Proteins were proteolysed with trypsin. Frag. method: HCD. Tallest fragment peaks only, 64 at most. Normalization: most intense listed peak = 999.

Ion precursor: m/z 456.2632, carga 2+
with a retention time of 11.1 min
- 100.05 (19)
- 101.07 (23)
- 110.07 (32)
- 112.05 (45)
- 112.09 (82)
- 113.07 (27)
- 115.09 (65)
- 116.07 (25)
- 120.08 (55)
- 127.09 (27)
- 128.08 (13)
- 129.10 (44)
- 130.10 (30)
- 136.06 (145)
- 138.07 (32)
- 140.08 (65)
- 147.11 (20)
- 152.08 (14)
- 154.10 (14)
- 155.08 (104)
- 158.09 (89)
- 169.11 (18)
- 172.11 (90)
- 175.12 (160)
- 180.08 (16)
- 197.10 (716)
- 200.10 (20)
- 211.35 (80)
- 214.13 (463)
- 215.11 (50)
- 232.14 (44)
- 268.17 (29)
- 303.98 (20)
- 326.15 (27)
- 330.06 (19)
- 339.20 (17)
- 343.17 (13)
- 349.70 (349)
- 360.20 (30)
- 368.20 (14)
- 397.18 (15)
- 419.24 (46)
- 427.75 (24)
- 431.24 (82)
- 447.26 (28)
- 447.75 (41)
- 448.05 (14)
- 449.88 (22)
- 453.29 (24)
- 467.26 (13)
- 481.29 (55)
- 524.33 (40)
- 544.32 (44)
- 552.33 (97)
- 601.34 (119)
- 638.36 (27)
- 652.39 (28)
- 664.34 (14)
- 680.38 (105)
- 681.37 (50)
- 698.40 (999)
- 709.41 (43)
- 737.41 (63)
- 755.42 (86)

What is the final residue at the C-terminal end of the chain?
The residue is arginine (R).

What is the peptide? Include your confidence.
1. GRPIAGQGR, high, 85%

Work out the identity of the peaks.
  101.07 imm. Q
  112.09 imm. R-NH3
  158.09 y1-NH3
  175.12 y1
  197.10 b2-NH3
  214.13 b2
  215.11 y2-NH3
  232.14 y2
  339.20 internal PIAG
  343.17 y3-NH3
  349.70 y7^2+
  360.20 y3
  419.24 y8-NH3^2+
  427.75 y8^2+
  447.26 prec-H2O^2+
  447.75 prec-NH3^2+
  467.26 internal PIAGQ
  524.33 a6
  552.33 b6
  601.34 y6
  652.39 a7
  680.38 b7
  681.37 y7-NH3
  698.40 y7
  709.41 a8
  737.41 b8

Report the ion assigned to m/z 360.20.
Ion: y3. m/z: 360.20. Corresponds to the last 3 residues (QGR), charge 1+.

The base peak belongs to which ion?
The peak at m/z 698.40 is assigned to y7, which represents the last 7 residues (PIAGQGR), charge 1+.